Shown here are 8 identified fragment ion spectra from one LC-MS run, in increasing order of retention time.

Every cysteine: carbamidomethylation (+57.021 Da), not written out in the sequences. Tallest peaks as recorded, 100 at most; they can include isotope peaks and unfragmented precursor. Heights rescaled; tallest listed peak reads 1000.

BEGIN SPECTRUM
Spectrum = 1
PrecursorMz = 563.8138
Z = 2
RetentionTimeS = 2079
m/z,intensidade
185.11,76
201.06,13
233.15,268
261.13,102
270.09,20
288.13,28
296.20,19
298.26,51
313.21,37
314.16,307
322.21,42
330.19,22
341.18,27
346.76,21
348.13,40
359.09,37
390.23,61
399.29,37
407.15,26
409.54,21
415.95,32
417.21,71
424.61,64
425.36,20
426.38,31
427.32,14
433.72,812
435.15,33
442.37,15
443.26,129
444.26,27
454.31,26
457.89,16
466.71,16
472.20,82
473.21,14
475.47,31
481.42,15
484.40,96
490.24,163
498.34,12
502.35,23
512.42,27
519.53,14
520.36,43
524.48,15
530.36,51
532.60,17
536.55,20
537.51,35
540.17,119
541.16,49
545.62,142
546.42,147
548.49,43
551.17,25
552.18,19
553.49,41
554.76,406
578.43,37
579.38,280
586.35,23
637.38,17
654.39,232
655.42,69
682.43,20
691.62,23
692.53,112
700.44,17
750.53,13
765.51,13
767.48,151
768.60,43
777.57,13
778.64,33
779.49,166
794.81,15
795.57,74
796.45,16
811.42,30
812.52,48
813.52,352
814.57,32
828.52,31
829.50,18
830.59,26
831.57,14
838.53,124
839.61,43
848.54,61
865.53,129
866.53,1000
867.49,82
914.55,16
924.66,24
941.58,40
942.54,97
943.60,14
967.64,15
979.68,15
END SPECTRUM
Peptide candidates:
* FISSIK(+8)EER(+10), 99%
Calculated monoisotopic mass: 1125.6149 Da
Fragment annotation:
185.11	y1
314.16	y2
443.26	y3
579.38	y4
692.53	y5
346.76	y5^2
779.49	y6
390.23	y6^2
866.53	y7
433.72	y7^2
490.24	y8^2
261.13	b2
548.49	b5
813.52	b7
942.54	b8
848.54	y7-18
330.19	b3-18
417.21	b4-18
530.36	b5-18
795.57	b7-18
233.15	a2
520.36	a5
554.76	precursor-18^2
444.26	y3 iso1
814.57	b7 iso1
867.49	y7 iso1
943.60	b8 iso1

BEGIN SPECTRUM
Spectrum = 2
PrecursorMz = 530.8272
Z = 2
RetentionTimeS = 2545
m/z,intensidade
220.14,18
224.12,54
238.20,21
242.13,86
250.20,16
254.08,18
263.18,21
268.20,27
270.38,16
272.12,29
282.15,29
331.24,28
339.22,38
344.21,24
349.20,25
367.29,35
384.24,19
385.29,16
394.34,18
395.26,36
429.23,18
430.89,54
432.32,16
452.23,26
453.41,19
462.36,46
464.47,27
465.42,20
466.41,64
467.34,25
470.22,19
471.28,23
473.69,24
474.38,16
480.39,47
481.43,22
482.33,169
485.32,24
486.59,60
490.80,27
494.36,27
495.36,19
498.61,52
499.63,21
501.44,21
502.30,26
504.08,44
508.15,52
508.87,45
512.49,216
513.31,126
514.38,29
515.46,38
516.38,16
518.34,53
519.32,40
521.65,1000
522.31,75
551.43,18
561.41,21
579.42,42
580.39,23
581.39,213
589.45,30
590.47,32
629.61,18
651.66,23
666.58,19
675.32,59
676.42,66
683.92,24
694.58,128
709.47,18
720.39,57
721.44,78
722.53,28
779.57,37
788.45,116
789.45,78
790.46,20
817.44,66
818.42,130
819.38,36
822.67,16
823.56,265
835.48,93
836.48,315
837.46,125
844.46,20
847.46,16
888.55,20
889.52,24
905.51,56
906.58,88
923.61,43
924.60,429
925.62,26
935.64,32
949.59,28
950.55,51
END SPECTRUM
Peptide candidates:
* K(+8)TEIVSIPR(+10), 99%
Calculated monoisotopic mass: 1059.6407 Da
Fragment annotation:
282.15	y2
395.26	y3
482.33	y4
242.13	y4^2
581.39	y5
694.58	y6
823.56	y7
924.60	y8
238.20	b2
367.29	b3
480.39	b4
579.42	b5
779.57	b7
906.58	y8-18
349.20	b3-18
462.36	b4-18
561.41	b5-18
339.22	a3
521.65	precursor-18^2
925.62	y8 iso1

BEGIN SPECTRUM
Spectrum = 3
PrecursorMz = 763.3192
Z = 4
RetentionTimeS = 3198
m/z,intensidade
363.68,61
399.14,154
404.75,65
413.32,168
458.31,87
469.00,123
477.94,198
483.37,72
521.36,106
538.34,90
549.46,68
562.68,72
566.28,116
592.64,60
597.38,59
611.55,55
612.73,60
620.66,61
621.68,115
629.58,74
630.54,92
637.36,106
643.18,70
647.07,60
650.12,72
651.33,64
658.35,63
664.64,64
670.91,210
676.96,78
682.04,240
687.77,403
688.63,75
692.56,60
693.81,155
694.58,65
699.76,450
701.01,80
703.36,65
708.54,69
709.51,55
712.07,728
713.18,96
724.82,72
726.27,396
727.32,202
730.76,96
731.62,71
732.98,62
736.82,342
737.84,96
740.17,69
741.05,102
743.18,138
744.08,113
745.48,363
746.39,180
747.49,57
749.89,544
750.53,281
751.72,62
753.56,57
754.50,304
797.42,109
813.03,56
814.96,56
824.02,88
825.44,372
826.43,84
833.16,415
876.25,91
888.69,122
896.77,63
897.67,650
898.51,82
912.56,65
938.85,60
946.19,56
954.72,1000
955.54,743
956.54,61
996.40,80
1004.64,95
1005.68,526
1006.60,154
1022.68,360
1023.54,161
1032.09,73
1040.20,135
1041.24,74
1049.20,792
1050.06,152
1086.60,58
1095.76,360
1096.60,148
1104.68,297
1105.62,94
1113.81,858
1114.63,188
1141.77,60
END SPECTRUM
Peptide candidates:
* DTHENEVESTDEEIYQSEDNHQEHK(+8), 99%
Calculated monoisotopic mass: 3049.2537 Da
Fragment annotation:
549.46	y4
458.31	y7^2
566.28	y9^2
630.54	y10^2
712.07	y11^2
833.16	y13^2
897.67	y14^2
637.36	y15^3
1005.68	y16^2
670.91	y16^3
1049.20	y17^2
699.76	y17^3
1113.81	y18^2
483.37	b4
597.38	b5
726.27	b6
825.44	b7
413.32	b7^2
477.94	b8^2
521.36	b9^2
693.81	b12^2
814.96	b14^2
797.42	a7
727.32	b6 iso1
826.43	b7 iso1

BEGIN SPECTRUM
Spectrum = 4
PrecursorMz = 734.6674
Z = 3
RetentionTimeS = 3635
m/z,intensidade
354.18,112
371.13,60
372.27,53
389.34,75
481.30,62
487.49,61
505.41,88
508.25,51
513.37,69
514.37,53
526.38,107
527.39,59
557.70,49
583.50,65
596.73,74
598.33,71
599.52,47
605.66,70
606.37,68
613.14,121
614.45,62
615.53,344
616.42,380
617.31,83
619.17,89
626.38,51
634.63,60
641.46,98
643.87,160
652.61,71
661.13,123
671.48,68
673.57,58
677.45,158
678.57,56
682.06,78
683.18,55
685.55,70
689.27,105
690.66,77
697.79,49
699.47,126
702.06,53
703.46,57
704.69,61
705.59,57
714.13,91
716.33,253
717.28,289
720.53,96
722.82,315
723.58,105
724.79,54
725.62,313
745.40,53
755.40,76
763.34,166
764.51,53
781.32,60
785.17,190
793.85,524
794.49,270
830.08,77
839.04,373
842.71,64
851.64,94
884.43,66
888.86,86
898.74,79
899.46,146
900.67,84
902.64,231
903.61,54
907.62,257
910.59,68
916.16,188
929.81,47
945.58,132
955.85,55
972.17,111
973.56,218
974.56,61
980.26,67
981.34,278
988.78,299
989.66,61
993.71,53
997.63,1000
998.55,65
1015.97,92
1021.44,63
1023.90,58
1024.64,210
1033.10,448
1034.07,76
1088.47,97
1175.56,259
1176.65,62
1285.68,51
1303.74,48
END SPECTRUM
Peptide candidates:
* HAYEDFK(+8)QSDAFNDHFSK(+8), 99%
Calculated monoisotopic mass: 2200.9785 Da
Fragment annotation:
389.34	y3
526.38	y4
641.46	y5
755.40	y6
902.64	y7
973.56	y8
1088.47	y9
1175.56	y10
1303.74	y11
720.53	y12^2
793.85	y13^2
851.64	y14^2
916.16	y15^2
997.63	y16^2
1033.10	y17^2
689.27	y17^3
616.42	b5
763.34	b6
899.46	b7
615.53	b10^2
839.04	b14^2
907.62	b15^2
981.34	b16^2
1024.64	b17^2
884.43	y7-18
1285.68	y11-18
354.18	b3-18
598.33	b5-18
745.40	b6-18
972.17	b16-18^2
617.31	b5 iso1
764.51	b6 iso1
903.61	y7 iso1
974.56	y8 iso1
1176.65	y10 iso1

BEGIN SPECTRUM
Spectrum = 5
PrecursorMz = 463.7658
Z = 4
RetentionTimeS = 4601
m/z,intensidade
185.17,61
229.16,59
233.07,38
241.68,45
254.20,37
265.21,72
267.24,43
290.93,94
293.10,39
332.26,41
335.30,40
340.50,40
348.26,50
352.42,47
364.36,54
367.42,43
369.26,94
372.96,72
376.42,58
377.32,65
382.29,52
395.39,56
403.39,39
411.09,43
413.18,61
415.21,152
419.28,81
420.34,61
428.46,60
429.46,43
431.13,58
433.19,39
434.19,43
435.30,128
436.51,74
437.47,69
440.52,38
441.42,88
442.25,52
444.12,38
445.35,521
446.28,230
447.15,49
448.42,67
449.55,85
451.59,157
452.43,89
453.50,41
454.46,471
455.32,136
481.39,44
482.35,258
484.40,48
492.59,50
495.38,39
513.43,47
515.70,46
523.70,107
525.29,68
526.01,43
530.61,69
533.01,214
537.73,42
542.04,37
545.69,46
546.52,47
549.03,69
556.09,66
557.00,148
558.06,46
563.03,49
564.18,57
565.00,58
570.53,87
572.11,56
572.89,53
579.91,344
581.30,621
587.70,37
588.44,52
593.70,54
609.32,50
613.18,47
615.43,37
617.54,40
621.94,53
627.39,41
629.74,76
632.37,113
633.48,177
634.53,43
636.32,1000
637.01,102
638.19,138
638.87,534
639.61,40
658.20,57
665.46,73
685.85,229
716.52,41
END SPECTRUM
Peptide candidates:
* DTSLR(+10)VPHGAGGIVLDVK(+8), 98%
Calculated monoisotopic mass: 1851.0333 Da
Fragment annotation:
254.20	y2
369.26	y3
482.35	y4
581.30	y5
636.32	b13^2
685.85	b14^2
579.91	b12^2 or y17^3

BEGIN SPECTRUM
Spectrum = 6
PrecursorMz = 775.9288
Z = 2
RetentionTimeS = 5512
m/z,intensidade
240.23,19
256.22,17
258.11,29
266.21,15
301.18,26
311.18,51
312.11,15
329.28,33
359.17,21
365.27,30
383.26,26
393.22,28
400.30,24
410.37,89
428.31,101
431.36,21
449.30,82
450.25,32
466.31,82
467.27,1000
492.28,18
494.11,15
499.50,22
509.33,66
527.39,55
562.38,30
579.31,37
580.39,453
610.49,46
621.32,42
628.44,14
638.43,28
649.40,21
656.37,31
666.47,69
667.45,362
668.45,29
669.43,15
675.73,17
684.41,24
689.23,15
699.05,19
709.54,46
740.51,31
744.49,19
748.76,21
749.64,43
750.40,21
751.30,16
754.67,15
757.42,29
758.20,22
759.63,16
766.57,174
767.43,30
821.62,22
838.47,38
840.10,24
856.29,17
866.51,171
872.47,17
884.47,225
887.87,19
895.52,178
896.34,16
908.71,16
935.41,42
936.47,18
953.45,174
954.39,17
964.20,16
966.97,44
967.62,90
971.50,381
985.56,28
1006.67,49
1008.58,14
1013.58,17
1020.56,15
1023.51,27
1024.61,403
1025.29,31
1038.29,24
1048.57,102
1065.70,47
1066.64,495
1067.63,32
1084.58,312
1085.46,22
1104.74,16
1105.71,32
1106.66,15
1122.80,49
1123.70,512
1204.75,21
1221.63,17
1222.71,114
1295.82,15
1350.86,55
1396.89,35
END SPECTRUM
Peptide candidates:
* SLGAVVEEVSLPNTK(+8), 99%
Calculated monoisotopic mass: 1549.8443 Da
Fragment annotation:
256.22	y2
467.27	y4
580.39	y5
667.45	y6
766.57	y7
895.52	y8
1024.61	y9
1123.70	y10
1222.71	y11
1350.86	y13
258.11	b3
329.28	b4
428.31	b5
527.39	b6
656.37	b7
884.47	b9
971.50	b10
1084.58	b11
1396.89	b14
449.30	y4-18
649.40	y6-18
1105.71	y10-18
1204.75	y11-18
311.18	b4-18
410.37	b5-18
509.33	b6-18
638.43	b7-18
866.51	b9-18
953.45	b10-18
1066.64	b11-18
301.18	a4
400.30	a5
757.42	a8
668.45	y6 iso1
896.34	y8 iso1
954.39	b10-18 iso1
1067.63	b11-18 iso1
1085.46	b11 iso1

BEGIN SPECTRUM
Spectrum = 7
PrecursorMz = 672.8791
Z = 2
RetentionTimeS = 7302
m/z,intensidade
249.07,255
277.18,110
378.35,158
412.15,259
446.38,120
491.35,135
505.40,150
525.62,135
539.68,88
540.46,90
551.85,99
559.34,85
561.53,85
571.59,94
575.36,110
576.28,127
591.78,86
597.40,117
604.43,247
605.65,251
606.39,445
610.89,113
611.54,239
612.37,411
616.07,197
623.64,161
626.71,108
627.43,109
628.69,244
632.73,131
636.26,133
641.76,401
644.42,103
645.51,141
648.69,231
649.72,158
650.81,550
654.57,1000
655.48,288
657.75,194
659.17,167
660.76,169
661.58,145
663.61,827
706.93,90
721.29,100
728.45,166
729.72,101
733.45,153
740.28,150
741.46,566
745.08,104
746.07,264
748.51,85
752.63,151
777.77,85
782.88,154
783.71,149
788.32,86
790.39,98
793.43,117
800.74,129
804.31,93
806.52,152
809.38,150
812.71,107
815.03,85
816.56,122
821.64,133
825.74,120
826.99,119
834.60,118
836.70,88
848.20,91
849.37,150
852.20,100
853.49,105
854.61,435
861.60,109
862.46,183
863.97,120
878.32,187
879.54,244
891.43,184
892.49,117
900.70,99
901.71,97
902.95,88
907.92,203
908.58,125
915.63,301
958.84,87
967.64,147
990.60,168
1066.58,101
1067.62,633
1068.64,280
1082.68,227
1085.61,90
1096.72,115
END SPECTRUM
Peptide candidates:
* VYDLLETVGLSK(+8), 99%
Calculated monoisotopic mass: 1343.7428 Da
Fragment annotation:
412.15	y4
612.37	y6
741.46	y7
854.61	y8
967.64	y9
1082.68	y10
378.35	b3
491.35	b4
604.43	b5
733.45	b6
834.60	b7
990.60	b9
915.63	b8-18
1085.61	b10-18
576.28	a5
663.61	precursor-18^2

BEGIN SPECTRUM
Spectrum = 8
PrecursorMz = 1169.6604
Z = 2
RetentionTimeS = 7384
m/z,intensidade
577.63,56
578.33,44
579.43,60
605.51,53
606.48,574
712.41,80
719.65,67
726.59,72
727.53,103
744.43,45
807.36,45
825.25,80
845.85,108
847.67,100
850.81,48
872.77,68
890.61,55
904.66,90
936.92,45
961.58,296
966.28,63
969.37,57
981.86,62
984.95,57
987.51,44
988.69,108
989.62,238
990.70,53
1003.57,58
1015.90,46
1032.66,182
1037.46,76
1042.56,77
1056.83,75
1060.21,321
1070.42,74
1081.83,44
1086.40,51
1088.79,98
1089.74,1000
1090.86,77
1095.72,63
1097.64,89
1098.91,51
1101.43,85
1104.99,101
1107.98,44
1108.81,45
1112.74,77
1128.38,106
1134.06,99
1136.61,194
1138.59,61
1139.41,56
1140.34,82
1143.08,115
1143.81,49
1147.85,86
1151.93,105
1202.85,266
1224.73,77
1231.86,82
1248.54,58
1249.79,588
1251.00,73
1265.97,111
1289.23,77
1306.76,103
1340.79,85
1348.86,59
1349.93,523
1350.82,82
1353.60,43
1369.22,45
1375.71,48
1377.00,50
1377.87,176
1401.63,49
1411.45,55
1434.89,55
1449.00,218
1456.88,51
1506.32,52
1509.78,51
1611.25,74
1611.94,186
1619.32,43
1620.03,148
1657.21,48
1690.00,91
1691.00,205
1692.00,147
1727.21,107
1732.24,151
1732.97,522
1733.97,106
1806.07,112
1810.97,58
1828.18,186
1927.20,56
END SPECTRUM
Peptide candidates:
* FK(+8)QVTDYVFIGAGGGAIPLLQK(+8), 99%
Calculated monoisotopic mass: 2337.3068 Da
Fragment annotation:
606.48	y5
719.65	y6
847.67	y8
904.66	y9
1032.66	y11
1089.74	y12
1202.85	y13
1349.93	y14
1449.00	y15
1611.94	y16
1727.21	y17
1828.18	y18
1927.20	y19
727.53	b6
890.61	b7
989.62	b8
1136.61	b9
1249.79	b10
1306.76	b11
1377.87	b12
1434.89	b13
1620.03	b16
1732.97	b17
1231.86	b10-18
1108.81	a9
961.58	a8 or y10
990.70	b8 iso1
1090.86	y12 iso1
1350.82	y14 iso1
1733.97	b17 iso1

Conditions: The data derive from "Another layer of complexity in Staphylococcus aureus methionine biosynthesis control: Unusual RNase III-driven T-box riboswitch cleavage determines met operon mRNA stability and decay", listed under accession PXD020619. Species of origin: Staphylococcus aureus subsp. aureus str. Newman. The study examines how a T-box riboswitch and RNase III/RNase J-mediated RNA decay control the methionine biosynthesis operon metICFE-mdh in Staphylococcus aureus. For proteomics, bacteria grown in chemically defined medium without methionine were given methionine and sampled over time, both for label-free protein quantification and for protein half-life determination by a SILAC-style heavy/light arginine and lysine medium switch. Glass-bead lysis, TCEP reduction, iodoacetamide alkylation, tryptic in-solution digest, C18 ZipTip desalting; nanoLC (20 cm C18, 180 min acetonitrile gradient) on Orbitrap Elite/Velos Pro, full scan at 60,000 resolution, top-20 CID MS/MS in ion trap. Proteolytic enzyme: trypsin. Which fragmentation method? CID. Fragment tolerance: 0.5 m/z.